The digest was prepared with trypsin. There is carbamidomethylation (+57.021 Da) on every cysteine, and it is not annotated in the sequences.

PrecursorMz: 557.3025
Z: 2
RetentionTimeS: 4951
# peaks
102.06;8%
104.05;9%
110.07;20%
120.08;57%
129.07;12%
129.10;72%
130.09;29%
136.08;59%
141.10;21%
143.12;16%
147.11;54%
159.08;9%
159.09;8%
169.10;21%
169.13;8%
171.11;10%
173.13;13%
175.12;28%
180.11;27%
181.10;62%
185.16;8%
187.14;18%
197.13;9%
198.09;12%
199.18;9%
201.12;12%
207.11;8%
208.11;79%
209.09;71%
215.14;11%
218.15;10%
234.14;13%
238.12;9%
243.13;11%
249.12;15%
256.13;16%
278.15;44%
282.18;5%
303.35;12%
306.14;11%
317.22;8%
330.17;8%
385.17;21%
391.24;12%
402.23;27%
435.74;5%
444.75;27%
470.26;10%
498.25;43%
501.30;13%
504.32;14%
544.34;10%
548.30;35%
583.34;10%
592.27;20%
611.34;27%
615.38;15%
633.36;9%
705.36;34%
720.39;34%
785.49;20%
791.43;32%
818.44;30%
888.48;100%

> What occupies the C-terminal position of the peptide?
Lysine, symbol K.

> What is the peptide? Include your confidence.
{"QPPASELIMK": "99%"}

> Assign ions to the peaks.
[(147.11, "y1"), (278.15, "y2"), (391.24, "y3"), (504.32, "y4"), (633.36, "y5"), (720.39, "y6"), (791.43, "y7"), (888.48, "y8"), (444.75, "y8 2+"), (129.10, "y1-H2O"), (130.09, "y1-NH3"), (435.74, "y8-H2O 2+"), (208.11, "b2-H2O"), (209.09, "b2-NH3"), (306.14, "b3-NH3"), (592.27, "b6-H2O"), (705.36, "b7-H2O"), (818.44, "b8-H2O"), (548.30, "prec-H2O 2+"), (141.10, "int. PA-CO"), (159.08, "int. AS"), (169.10, "int. PA"), (215.14, "int. EL-CO"), (238.12, "int. PAS-H2O"), (243.13, "int. EL"), (256.13, "int. PAS"), (330.17, "int. SEL"), (385.17, "int. PASE"), (498.25, "int. PASEL"), (611.34, "int. PASELI"), (102.06, "immonium E"), (104.05, "immonium M")]

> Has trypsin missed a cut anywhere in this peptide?
Zero.